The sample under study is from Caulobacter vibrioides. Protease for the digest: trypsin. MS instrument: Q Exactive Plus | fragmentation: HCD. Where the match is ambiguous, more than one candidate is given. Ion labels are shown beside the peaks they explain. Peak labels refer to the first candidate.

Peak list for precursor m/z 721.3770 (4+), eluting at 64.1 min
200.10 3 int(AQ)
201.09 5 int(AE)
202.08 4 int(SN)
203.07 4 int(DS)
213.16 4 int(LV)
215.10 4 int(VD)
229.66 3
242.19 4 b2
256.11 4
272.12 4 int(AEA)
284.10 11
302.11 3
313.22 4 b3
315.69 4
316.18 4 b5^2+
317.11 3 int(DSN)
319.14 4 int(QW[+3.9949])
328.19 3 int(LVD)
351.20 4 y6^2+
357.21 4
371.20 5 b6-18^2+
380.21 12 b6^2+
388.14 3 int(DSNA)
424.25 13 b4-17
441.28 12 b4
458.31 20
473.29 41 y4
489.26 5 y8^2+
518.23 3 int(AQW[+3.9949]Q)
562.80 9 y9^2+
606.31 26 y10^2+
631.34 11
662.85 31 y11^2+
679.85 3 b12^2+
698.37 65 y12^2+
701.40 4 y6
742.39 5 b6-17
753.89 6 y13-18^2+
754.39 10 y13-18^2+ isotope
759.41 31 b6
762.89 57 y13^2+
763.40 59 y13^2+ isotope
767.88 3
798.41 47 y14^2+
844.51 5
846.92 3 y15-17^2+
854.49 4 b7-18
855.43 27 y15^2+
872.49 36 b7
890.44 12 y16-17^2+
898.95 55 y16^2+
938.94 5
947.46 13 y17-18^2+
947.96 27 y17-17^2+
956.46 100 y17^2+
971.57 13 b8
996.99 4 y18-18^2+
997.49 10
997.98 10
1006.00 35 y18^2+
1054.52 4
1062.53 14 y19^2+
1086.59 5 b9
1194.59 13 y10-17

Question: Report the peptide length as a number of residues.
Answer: Residues: 25.

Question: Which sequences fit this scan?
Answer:
  KIAQW[+3.9949]QLVDSNAEALSFFELDAARR: fairly confident

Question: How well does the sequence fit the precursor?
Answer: The calculated m/z equals 721.3753; accordingly, the error equals +2.3 ppm.

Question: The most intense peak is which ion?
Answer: Identity of m/z 956.46: y17^2+ - the last 17 residues (DSNAEALSFFELDAARR), charge 2+.

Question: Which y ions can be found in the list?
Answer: y4, y6, y8, y9, y10, y11, y12, y13, y14, y15, y16, y17, y18 and y19.